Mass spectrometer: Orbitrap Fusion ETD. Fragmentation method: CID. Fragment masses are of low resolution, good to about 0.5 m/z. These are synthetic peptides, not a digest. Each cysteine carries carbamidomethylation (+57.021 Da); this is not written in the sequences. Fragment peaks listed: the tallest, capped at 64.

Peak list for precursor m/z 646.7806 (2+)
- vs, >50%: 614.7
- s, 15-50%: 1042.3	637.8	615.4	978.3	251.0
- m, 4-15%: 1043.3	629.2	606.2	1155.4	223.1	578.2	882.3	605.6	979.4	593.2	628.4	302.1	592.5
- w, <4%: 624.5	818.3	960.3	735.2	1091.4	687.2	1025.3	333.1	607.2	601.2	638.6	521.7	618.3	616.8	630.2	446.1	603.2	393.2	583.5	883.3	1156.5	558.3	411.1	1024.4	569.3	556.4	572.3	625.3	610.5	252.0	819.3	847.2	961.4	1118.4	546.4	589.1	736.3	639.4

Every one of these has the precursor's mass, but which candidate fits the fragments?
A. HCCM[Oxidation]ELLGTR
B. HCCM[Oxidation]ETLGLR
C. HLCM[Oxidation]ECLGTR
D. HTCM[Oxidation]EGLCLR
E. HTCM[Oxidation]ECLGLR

C
b and y ions matched: 8 for A, 4 for B, 16 for C, 5 for D and 5 for E.

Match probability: 0.99
Labelled peaks: y3 = 333.1, y4 = 446.1, y5 = 606.2, y6 = 735.2, y7 = 882.3, y8 = 1042.3, y8++ = 521.7, y9 = 1155.4, y9++ = 578.2, b2 = 251.0, b5 = 687.2, b6 = 847.2, b7 = 960.3, b9 = 1118.4, y8-NH3 = 1025.3, a2 = 223.1, precursor-H2O++ = 637.8, y5 13C = 607.2, y6 13C = 736.3, y7 13C = 883.3, b7 13C = 961.4, y8 13C = 1043.3, y9 13C = 1156.5